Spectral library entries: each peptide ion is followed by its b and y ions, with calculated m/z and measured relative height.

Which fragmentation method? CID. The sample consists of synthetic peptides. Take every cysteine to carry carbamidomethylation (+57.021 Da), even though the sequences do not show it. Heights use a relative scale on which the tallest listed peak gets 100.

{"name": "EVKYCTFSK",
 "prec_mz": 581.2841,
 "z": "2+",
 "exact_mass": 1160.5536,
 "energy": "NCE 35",
 "masses": [229.118, 234.145, 357.213, 381.213, 467.229, 482.261, 516.763, 520.277, 642.292, 680.307, 805.355, 928.423, 933.450, 1015.455],
 "heights": [2, 8, 2, 6, 52, 11, 100, 5, 37, 2, 66, 3, 20, 6],
 "annotation": ["b2", "y2", "b3", "y3", "y7^2+", "y4", "y8^2+", "b4", "y5", "b5", "y6", "b7", "y7", "b8"]}

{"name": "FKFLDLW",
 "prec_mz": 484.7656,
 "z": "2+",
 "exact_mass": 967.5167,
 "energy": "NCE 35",
 "masses": [205.097, 268.665, 276.171, 318.181, 326.179, 382.721, 411.231, 433.208, 536.323, 546.292, 651.350, 693.361, 764.434, 821.456],
 "heights": [76, 1, 39, 26, 3, 17, 8, 26, 49, 2, 25, 47, 100, 10],
 "annotation": ["y1", "b4^2+", "b2", "y2", "b5^2+", "b6^2+", "y6^2+", "y3", "b4", "y4", "b5", "y5", "b6", "y6"]}

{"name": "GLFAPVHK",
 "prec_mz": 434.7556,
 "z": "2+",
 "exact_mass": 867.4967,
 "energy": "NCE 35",
 "masses": [147.113, 171.113, 240.650, 276.169, 284.172, 318.181, 349.703, 361.703, 383.240, 389.218, 406.245, 480.293, 551.330, 585.340, 698.398, 722.398],
 "heights": [5, 13, 3, 2, 4, 26, 100, 9, 1, 13, 5, 64, 50, 2, 72, 12],
 "annotation": ["y1", "b2", "y4^2+", "y5^2+", "y2", "b3", "y6^2+", "b7^2+", "y3", "b4", "y7^2+", "y4", "y5", "b6", "y6", "b7"]}

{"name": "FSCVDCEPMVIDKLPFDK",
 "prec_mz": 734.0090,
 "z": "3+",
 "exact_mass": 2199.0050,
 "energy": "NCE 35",
 "masses": [235.108, 262.140, 374.224, 395.138, 488.279, 494.207, 506.261, 537.813, 603.334, 609.234, 619.345, 651.860, 716.381, 747.440, 796.397, 847.883, 853.910, 862.467, 898.307, 903.444, 975.551, 983.460, 1027.457, 1074.619, 1126.400, 1225.469, 1302.713],
 "heights": [3, 1, 3, 6, 4, 3, 7, 2, 2, 4, 3, 15, 13, 3, 29, 1, 100, 4, 3, 66, 8, 60, 20, 1, 1, 2, 3],
 "annotation": ["b2", "y2", "y6^2+", "b3", "y8^2+", "b4", "y4", "y9^2+", "y10^2+", "b5", "y5", "y11^2+", "y12^2+", "y6", "y13^2+", "b14^2+", "y14^2+", "y7", "b7", "y15^2+", "y8", "y16^2+", "b17^2+", "y9", "b9", "b10", "y11"]}

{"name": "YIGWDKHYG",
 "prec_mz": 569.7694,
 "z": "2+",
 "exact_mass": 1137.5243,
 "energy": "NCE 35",
 "masses": [239.103, 277.155, 310.145, 334.176, 376.162, 431.696, 450.722, 488.238, 504.257, 520.255, 532.253, 619.283, 635.282, 763.377, 805.363, 862.384, 900.436, 975.468],
 "heights": [23, 19, 1, 7, 18, 60, 10, 22, 19, 4, 37, 17, 12, 6, 9, 100, 12, 2],
 "annotation": ["y2", "b2", "y5^2+", "b3", "y3", "y7^2+", "b7^2+", "y8^2+", "y4", "b4", "b8^2+", "y5", "b5", "b6", "y6", "y7", "b7", "y8"]}

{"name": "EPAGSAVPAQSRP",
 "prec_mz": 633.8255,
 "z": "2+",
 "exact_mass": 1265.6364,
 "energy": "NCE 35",
 "masses": [359.204, 487.262, 513.230, 558.299, 576.294, 612.299, 655.352, 754.421, 825.458, 912.490, 969.511],
 "heights": [3, 2, 2, 2, 8, 7, 100, 13, 9, 2, 1],
 "annotation": ["y3", "y4", "b6", "y5", "b12^2+", "b7", "y6", "y7", "y8", "y9", "y10"]}

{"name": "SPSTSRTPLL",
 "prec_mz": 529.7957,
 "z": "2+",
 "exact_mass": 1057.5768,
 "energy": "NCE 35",
 "masses": [185.092, 245.186, 272.124, 342.239, 359.180, 373.172, 394.237, 407.706, 437.753, 443.286, 460.204, 464.248, 486.280, 599.388, 616.305, 686.420, 717.353, 787.467, 814.405, 874.499, 927.489],
 "heights": [13, 3, 4, 24, 1, 5, 3, 12, 14, 13, 3, 100, 38, 11, 14, 31, 43, 20, 3, 35, 14],
 "annotation": ["b2", "y2", "b3", "y3", "b7^2+", "b4", "y7^2+", "b8^2+", "y8^2+", "y4", "b5", "b9^2+", "y9^2+", "y5", "b6", "y6", "b7", "y7", "b8", "y8", "b9"]}

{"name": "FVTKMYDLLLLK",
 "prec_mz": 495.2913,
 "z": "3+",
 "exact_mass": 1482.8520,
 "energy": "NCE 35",
 "masses": [247.144, 260.197, 373.281, 385.699, 439.273, 443.212, 476.287, 486.365, 568.841, 599.449, 612.839, 619.365, 669.380, 714.476, 877.539, 885.417, 998.502, 1008.580],
 "heights": [7, 2, 5, 2, 2, 2, 1, 16, 2, 4, 1, 100, 11, 4, 1, 2, 1, 3],
 "annotation": ["b2", "y2", "y3", "b6^2+", "y7^2+", "b7^2+", "b4", "y4", "y9^2+", "y5", "b10^2+", "y10^2+", "b11^2+", "y6", "y7", "b7", "b8", "y8"]}

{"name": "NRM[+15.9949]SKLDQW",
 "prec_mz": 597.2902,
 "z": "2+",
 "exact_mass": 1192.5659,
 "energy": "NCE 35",
 "masses": [205.097, 253.113, 271.151, 317.160, 333.156, 373.703, 388.701, 418.187, 431.216, 448.183, 462.218, 495.245, 505.219, 540.269, 561.267, 633.314, 689.362, 746.398, 776.394, 861.425, 923.429, 989.483],
 "heights": [6, 3, 23, 6, 41, 2, 3, 9, 26, 9, 3, 58, 21, 20, 24, 33, 9, 32, 5, 100, 14, 2],
 "annotation": ["y1", "b4^2+", "b2", "b5^2+", "y2", "b6^2+", "y6^2+", "b3", "b7^2+", "y3", "y7^2+", "b8^2+", "b4", "y8^2+", "y4", "b5", "y5", "b6", "y6", "b7", "y7", "b8"]}

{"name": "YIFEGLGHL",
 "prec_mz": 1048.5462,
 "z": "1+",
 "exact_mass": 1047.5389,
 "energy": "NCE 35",
 "masses": [326.182, 439.266, 496.288, 610.287, 625.330, 723.371, 772.399, 780.393, 885.483, 917.452],
 "heights": [7, 5, 23, 3, 8, 5, 36, 8, 2, 100],
 "annotation": ["y3", "y4", "y5", "b5", "y6", "b6", "y7", "b7", "y8", "b8"]}

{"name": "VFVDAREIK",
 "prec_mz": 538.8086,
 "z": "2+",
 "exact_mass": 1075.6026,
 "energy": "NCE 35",
 "masses": [247.144, 260.197, 308.692, 346.213, 366.206, 389.239, 409.214, 415.740, 461.239, 465.756, 489.274, 545.341, 616.378, 688.378, 731.405, 817.420, 830.473, 930.504, 977.541],
 "heights": [35, 42, 7, 5, 2, 2, 2, 36, 11, 1, 41, 2, 41, 4, 44, 100, 72, 39, 5],
 "annotation": ["b2", "y2", "y5^2+", "b3", "y6^2+", "y3", "b7^2+", "y7^2+", "b4", "b8^2+", "y8^2+", "y4", "y5", "b6", "y6", "b7", "y7", "b8", "y8"]}